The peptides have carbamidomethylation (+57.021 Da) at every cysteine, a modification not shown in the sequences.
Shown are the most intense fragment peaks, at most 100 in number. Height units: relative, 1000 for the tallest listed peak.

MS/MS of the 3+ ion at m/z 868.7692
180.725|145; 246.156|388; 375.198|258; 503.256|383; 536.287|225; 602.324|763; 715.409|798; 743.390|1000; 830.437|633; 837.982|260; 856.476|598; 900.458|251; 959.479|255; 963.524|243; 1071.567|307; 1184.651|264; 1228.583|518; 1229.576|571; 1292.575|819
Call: KK(fo)LETDISQIQGEM(ox)EDIVQEAR (prob. 80%)
Peak annotations: {"743.390": "b6", "1292.575": "y11", "715.409": "y6", "602.324": "y5", "830.437": "y7", "856.476": "b7", "1229.576": "y11-CH4SO M+1", "1228.583": "y11-CH4SO", "246.156": "y2", "503.256": "y4", "1071.567": "b9", "1184.651": "b10", "375.198": "y3", "959.479": "y8", "536.287": "b9++"}

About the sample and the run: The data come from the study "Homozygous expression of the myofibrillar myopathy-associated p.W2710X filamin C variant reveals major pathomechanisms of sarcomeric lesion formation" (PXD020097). The analysed material came from Mus musculus. Recorded for this sample: material: soleus muscle fiber sarcoplasm, laser-microdissected; extract: tryptic digest. Protein cleavage by trypsin. The instrument in this experiment was Q Exactive.